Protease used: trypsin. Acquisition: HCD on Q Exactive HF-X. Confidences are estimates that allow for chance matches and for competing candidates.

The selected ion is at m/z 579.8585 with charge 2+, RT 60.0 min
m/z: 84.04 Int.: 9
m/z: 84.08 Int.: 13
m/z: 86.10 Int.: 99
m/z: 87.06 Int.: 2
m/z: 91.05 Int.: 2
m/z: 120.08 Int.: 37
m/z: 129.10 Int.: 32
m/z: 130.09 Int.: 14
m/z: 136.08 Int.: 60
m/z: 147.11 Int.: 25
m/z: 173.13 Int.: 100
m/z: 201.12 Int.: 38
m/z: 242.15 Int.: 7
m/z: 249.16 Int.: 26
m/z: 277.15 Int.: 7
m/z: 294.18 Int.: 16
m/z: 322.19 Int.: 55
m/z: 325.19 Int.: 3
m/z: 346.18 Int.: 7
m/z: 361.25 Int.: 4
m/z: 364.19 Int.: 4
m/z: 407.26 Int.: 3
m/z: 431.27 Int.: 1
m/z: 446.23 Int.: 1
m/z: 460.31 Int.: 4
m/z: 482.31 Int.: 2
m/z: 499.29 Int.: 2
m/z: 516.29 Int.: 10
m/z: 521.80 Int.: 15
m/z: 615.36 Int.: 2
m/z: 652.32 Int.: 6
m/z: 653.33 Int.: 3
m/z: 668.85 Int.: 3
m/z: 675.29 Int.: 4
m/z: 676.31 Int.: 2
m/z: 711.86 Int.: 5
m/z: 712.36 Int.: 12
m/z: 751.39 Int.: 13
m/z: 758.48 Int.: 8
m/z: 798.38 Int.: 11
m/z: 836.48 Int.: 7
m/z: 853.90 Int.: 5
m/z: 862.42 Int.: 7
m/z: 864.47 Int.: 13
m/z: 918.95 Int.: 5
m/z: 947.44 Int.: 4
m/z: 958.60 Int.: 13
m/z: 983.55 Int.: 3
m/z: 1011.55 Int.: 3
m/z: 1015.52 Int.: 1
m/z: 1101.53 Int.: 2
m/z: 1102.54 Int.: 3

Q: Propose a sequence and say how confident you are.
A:
  TVSLGQIVITK [98%]

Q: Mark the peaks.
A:
173.13 a2
86.10 Imm-L/I
201.12 b2
129.10 y1-H2O
147.11 y1
130.09 y1-NH3
84.08 Imm-K-NH3
958.60 y9
84.04 Imm-Q-NH3
758.48 y7
242.15 int QI
460.31 y4
361.25 y3
Probably mixed in: SRGFGFVLFK, charge 2, m/z 579.33; its peaks: y2 294.18, y3 407.26, b7 751.39, b8 864.47, b9 1011.55